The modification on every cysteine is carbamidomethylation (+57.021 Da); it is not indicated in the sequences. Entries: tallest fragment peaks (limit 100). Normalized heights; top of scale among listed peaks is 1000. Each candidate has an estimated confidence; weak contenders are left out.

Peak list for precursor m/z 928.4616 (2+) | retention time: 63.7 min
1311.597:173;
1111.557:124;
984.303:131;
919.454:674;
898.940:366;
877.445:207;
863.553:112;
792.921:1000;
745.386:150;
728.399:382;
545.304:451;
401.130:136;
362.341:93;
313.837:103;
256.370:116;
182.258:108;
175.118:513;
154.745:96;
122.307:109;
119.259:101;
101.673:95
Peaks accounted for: 175.118 y(1), 545.304 y(5), 745.386 y(7), 728.399 y(13)(2+), 792.921 y(14)(2+), 401.130 b(3), 919.454 p-H2O(2+)
Best hit: (ac)-NDEALRQLEAELGAER, probability 35%
Precursor neutral mass: 1854.909 Da

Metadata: The sample material stems from Homo sapiens. Conditions of this sample: run type: fraction series; material: kidney cortex biopsy, pooled; fraction: gel slice 18. Proteolysis was carried out with trypsin. Spectra from Q Exactive HF.